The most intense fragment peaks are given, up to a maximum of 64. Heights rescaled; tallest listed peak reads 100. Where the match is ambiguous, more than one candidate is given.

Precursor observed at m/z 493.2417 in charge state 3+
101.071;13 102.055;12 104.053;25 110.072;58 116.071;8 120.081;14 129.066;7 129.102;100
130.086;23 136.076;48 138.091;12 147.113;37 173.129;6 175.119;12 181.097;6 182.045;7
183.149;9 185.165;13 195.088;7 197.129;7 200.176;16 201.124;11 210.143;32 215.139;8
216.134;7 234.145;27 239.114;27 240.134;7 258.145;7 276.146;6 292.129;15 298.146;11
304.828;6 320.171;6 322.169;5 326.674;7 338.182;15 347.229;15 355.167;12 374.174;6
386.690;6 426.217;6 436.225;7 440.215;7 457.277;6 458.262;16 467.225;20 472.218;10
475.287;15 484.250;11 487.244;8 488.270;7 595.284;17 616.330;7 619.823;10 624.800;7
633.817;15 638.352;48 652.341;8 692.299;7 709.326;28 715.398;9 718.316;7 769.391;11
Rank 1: HTVEQNMYQLSK
Probability correct: 99%
Elemental formula: C63H100N18O21S; Calculated monoisotopic mass: 1476.7031 Da; Precursor error: +0.1 ppm; From protein: ATP-dependent 6-phosphofructokinase (pfkA, O34529); Taxon: Bacillus subtilis
Assignments: 101.071 is Imm-Q, 102.055 is Imm-E, 104.053 is Imm-M, 110.072 is Imm-H, 129.102 is y1-H2O, 130.086 is y1-NH3, 136.076 is Imm-Y, 147.113 is y1, 173.129 is int TV-CO, 201.124 is int TV, 216.134 is y2-H2O, 234.145 is y2, 239.114 is b2, 292.129 is int YQ, 298.146 is b5(2+), 320.171 is b3-H2O, 338.182 is b3, 347.229 is y3, 355.167 is b6(2+), 457.277 is y4-H2O, 458.262 is y4-NH3, 467.225 is b4, 475.287 is y4, 595.284 is b5, 638.352 is y5, 692.299 is b6-NH3, 709.326 is b6, 769.391 is y6

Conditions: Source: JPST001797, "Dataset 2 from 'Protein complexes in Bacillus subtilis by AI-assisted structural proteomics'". Biological source: Bacillus subtilis subsp. subtilis str. 168. Experimental condition: strain: 168; material: cell debris (insoluble fraction); treatment: in-cell crosslinking with DSSO; fraction: SCX 14. Peptides were produced with trypsin as the protease. MS instrument: Q Exactive HF.